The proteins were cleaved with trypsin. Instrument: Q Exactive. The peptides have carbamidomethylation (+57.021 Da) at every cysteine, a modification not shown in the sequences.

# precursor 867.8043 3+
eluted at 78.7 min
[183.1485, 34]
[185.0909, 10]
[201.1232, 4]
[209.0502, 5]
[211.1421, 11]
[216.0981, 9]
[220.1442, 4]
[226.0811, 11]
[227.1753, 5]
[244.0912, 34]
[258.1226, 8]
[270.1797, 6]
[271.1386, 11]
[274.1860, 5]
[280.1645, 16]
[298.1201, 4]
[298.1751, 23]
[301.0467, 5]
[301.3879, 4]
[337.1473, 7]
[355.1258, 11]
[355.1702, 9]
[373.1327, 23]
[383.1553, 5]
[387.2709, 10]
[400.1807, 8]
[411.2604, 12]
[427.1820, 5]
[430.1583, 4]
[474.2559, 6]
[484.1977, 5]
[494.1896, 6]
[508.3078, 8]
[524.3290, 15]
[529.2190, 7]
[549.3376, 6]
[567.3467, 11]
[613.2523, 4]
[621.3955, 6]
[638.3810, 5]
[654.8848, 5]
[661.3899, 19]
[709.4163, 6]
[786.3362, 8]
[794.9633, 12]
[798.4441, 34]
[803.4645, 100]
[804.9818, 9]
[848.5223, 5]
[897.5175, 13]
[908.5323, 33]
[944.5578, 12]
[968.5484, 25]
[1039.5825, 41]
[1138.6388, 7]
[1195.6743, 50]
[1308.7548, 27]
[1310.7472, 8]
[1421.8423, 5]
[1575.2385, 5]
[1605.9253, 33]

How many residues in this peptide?
Residue count: 24.

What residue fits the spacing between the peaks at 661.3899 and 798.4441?
Measured gap 137.0542 versus residue mass 137.0589: a match to histidine (H).

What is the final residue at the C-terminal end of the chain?
Arginine, i.e. R.

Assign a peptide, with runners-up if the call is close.
GVNEEWAPIPSLLGVAAVHHHLVR
How sure: 0.99

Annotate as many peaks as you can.
int(PI-CO) at 183.1485 | int(PS) at 185.0909 | int(SL) at 201.1232 | int(PI) at 211.1421 | int(NE-CO) at 216.0981 | int(NE-H2O) at 226.0811 | int(LL) at 227.1753 | int(NE) at 244.0912 | int(WA) at 258.1226 | int(LGV) at 270.1797 | b3 at 271.1386 | y2 at 274.1860 | int(IPS-H2O) at 280.1645 | int(IPS) at 298.1751 | int(NEE-H2O) at 355.1258 | int(NEE) at 373.1327 | b4-NH3 at 383.1553 | y3 at 387.2709 | b4 at 400.1807 | int(IPSL) at 411.2604 | int(PIPSL) at 508.3078 | y4 at 524.3290 | b5 at 529.2190 | int(PSLLGV) at 567.3467 | int(PIPSLL) at 621.3955 | y12^2+ at 654.8848 | y5 at 661.3899 | b7 at 786.3362 | y15-NH3^2+ at 794.9633 | y6 at 798.4441 | y15^2+ at 803.4645 | y7 at 897.5175 | y17^2+ at 908.5323 | y8 at 968.5484 | y9 at 1039.5825 | y10 at 1138.6388 | y11 at 1195.6743 | y12 at 1308.7548 | y13 at 1421.8423 | y15 at 1605.9253

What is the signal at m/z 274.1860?
For m/z 274.1860, the assignment is y2: the last 2 residues (VR), charge 1+.

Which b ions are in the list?
b3, b4, b5 and b7.

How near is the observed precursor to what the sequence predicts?
Using the theoretical m/z of 867.8065, one obtains an error of -2.5 ppm.

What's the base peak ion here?
Peak m/z 803.4645 -> y15^2+: the last 15 residues (PSLLGVAAVHHHLVR), charge 2+.